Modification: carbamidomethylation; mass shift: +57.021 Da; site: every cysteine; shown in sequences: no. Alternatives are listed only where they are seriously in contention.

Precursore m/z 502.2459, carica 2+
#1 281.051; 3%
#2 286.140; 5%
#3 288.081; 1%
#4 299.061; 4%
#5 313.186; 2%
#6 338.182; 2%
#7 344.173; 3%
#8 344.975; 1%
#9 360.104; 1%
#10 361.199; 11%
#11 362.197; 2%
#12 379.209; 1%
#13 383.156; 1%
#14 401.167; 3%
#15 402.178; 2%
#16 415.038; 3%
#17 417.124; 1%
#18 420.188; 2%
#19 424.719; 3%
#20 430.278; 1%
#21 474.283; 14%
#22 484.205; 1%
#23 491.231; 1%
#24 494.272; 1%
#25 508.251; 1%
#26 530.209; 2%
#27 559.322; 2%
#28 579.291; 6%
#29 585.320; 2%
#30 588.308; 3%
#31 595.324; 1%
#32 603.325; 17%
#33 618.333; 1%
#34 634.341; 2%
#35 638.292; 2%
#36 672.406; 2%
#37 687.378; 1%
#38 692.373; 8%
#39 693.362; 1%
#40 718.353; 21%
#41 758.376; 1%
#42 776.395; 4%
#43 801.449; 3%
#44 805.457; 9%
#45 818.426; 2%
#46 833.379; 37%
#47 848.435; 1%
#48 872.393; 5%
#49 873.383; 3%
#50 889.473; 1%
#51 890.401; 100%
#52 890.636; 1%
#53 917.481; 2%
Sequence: LGDDELWR
Certainty: 99%
Mods: none
Molecular formula: C44H66N12O15
Share of listed intensity explained: 72%
Bonds covered: 6 of 7
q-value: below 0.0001
Protein match: Type II/IV secretion system protein (MXAN_3107, Q1D7R3)
Residues: 199-206
Species: Myxococcus xanthus
Precursor neutral mass: 1002.477 Da
Order taken from the database: W7-R8
Assigned peaks: b3 = 286.140 | int GDD = 288.081 | y2-NH3 = 344.173 | int DDE = 360.104 | y2 = 361.199 | b4-H2O = 383.156 | b4 = 401.167 | int GDDE = 417.124 | y3 = 474.283 | b5 = 530.209 | y4-H2O = 585.320 | y4 = 603.325 | y5 = 718.353 | y6 = 833.379 | y7-H2O = 872.393 | y7-NH3 = 873.383 | y7 = 890.401

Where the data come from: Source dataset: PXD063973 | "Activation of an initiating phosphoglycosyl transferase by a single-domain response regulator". The sample analysed here came from Myxococcus xanthus DK 1622. Sample details: strain: DK1622 background; material: cells. Digestion of the proteins employed trypsin. Fragmentation was carried out by HCD, with Orbitrap Exploris 480 as the instrument.